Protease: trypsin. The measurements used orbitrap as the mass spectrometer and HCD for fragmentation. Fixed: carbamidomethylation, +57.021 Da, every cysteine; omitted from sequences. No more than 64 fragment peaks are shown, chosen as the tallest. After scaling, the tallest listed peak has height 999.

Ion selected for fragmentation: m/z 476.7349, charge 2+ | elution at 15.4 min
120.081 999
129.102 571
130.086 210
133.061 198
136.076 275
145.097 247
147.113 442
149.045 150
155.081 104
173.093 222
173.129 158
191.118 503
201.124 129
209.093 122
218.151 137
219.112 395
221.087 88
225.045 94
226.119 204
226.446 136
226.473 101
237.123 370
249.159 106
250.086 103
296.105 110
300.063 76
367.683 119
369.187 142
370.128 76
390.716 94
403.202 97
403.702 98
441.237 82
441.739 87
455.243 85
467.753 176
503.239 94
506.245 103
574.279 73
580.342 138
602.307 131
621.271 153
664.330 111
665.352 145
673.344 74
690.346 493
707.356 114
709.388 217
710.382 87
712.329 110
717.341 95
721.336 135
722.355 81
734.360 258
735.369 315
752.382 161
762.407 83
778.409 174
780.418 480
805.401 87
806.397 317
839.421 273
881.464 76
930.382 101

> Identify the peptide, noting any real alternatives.
FALDHHVN (0.99)

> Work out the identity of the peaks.
| m/z | ion |
|---|---|
| 120.081 | immonium F |
| 133.061 | y1 |
| 191.118 | a2 |
| 219.112 | b2 |
| 367.683 | y6++ |
| 369.187 | y3 |
| 403.202 | y7++ |
| 403.702 | y7++ isotope |
| 503.239 | internal LDHH |
| 506.245 | y4 |
| 621.271 | y5 |
| 717.341 | y6-NH3 |
| 721.336 | b6 |
| 734.360 | y6 |
| 805.401 | y7 |

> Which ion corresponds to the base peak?
m/z 120.081 = immonium F; the immonium ion of phenylalanine.